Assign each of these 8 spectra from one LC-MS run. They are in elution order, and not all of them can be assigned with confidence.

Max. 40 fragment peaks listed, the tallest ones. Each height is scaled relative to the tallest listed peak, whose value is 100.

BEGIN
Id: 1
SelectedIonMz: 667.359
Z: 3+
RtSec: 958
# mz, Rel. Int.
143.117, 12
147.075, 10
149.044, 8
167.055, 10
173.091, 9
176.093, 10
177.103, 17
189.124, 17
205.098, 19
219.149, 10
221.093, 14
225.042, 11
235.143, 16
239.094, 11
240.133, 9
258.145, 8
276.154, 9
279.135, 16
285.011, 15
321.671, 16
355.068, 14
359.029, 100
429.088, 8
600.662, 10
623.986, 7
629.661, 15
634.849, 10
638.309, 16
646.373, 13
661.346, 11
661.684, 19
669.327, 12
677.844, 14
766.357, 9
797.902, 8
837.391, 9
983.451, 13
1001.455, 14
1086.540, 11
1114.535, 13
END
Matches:
  AERERQLAERDKELSGL: 90%
Assignments: 661.684 prec-NH3+++, 189.124 y_2, 321.671 b_5++, 677.844 b_11++, 646.373 y_6, 669.327 b_11-NH3++, 661.346 prec-H2O+++, 600.662 y_15+++, 173.091 a_2, 276.154 y_3, 797.902 b_13-NH3++, 258.145 y_3-H2O

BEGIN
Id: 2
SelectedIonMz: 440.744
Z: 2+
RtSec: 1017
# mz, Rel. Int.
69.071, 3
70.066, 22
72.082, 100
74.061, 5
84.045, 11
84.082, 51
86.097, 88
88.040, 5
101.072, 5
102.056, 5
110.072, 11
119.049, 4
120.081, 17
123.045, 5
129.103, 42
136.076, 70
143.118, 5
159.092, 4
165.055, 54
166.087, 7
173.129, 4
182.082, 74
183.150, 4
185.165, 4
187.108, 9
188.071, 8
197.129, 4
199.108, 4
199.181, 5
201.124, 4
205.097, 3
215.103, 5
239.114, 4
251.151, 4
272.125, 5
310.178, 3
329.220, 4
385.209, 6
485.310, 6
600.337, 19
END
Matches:
  KSLGVDVY: 80%
Assignments: 72.082 imm. V, 86.097 imm. L/I, 182.082 y_1, 136.076 imm. Y, 84.082 imm. K-NH3, 600.337 b_6, 187.108 int. VD-CO, 485.310 b_5, 385.209 int. LGVD, 88.040 imm. D, 272.125 int. GVD, 215.103 int. VD, 199.108 b_2-NH3, 329.220 b_3, 201.124 int. SL, 173.129 int. SL-CO

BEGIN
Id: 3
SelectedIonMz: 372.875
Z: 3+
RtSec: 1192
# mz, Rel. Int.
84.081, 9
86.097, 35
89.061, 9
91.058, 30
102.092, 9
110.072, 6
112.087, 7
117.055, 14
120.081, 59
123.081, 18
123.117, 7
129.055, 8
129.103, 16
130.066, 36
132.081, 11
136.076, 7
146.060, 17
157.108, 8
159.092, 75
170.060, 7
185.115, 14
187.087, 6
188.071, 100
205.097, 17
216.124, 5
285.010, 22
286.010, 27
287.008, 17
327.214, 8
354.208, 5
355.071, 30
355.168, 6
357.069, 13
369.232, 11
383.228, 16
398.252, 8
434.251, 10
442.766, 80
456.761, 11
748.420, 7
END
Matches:
  RLGAPRGGFW: 90%
Assignments: 159.092 imm. W, 120.081 imm. F, 86.097 imm. L/I, 205.097 y_1, 383.228 b_8++, 456.761 b_9++, 398.252 b_4, 327.214 b_3, 112.087 imm. R-NH3, 748.420 b_8-NH3, 187.087 y_1-H2O

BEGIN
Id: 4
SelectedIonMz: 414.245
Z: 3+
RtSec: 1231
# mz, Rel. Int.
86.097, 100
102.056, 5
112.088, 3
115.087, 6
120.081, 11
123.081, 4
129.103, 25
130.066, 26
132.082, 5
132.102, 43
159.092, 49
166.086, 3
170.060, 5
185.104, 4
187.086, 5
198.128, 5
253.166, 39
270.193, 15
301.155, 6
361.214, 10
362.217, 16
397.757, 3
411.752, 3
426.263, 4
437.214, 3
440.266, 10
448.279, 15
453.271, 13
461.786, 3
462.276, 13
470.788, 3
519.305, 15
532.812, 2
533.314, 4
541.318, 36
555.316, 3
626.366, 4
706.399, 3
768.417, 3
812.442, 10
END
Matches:
  IRPAERVTWL: 95%
Assignments: 86.097 imm. L/I, 159.092 imm. W, 132.102 y_1, 253.166 b_2-NH3, 362.217 b_6++, 270.193 b_2, 462.276 b_8++, 453.271 b_8-H2O++, 102.056 imm. E, 555.316 b_9++, 411.752 b_7++, 706.399 b_6-NH3, 112.088 imm. R-NH3

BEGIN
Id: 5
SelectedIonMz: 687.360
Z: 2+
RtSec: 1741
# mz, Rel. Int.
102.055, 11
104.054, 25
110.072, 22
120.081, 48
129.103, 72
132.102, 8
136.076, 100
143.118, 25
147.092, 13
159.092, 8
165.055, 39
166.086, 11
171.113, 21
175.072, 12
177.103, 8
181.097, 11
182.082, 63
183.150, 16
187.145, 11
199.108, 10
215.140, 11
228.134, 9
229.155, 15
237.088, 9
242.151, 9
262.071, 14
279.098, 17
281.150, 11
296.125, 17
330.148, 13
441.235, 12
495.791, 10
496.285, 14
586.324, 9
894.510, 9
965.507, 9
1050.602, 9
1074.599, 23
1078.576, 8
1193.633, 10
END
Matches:
  DSPPLREIGLNY: 90%
Assignments: 136.076 imm. Y, 182.082 y_1, 1074.599 y_9, 296.125 y_2, 279.098 y_2-NH3, 175.072 a_2, 102.055 imm. E, 965.507 b_9, 586.324 y_10++

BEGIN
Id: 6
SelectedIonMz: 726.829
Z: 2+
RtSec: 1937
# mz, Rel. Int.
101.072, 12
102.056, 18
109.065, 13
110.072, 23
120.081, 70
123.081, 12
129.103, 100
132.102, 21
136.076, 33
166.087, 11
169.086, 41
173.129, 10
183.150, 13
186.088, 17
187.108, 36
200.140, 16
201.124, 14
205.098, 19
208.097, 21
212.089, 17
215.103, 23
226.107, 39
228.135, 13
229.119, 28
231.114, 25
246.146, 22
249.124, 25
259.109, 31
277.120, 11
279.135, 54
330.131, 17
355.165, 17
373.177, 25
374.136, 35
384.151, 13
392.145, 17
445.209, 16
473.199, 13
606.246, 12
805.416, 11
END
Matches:
  EFDVDVTDGGTANL: 90%
Assignments: 120.081 imm. F, 374.136 b_3-H2O, 259.109 b_2-H2O, 229.119 y_2-NH3, 249.124 a_2, 246.146 y_2, 132.102 y_1, 102.056 a_1, 392.145 b_3, 330.131 int. DVD, 228.135 y_2-H2O, 606.246 b_5, 277.120 b_2

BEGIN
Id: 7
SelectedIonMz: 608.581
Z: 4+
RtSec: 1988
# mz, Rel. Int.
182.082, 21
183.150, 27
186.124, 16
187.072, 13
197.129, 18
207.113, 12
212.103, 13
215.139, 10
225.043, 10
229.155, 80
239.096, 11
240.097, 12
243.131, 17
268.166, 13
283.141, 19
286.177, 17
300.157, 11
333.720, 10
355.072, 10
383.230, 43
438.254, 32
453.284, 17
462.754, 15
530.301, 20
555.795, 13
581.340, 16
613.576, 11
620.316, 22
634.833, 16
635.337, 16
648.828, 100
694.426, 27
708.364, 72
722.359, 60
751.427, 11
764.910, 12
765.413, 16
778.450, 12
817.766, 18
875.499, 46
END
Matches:
  RPREQSGIWEGFIPGIGKGALY: 90%
Assignments: 648.828 b_11++, 722.359 b_12++, 875.499 y_9, 438.254 y_9++, 620.316 b_10++, 182.082 y_1, 453.284 int. PGIGK, 462.754 b_8++, 555.795 b_9++, 268.166 int. IPG, 778.450 y_8

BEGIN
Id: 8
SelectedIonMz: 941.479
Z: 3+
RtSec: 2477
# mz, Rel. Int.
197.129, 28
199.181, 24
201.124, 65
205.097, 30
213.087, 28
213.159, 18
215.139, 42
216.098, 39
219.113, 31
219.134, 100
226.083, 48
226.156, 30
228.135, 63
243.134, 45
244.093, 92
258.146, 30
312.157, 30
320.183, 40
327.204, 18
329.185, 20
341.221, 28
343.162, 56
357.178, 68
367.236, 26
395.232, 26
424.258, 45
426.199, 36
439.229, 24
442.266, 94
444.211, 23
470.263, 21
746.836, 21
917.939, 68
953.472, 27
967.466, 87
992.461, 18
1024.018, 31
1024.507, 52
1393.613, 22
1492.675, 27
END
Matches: no confident match

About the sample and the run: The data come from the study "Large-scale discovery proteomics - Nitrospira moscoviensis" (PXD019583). The material is from Nitrospira moscoviensis. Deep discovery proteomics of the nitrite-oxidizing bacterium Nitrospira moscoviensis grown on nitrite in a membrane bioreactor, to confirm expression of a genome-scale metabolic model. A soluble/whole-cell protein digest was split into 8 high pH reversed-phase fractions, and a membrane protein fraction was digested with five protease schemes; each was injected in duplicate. Conditions of this sample: strain: M-1; genome: NZ_CP011801.1; material: cells; medium: NOB mineral salts medium with nitrite; setting: membrane bioreactor, steady state; extract: membrane protein fraction (DDM solubilised). The peptides come from proteins digested with chymotrypsin. Spectra from Q Exactive.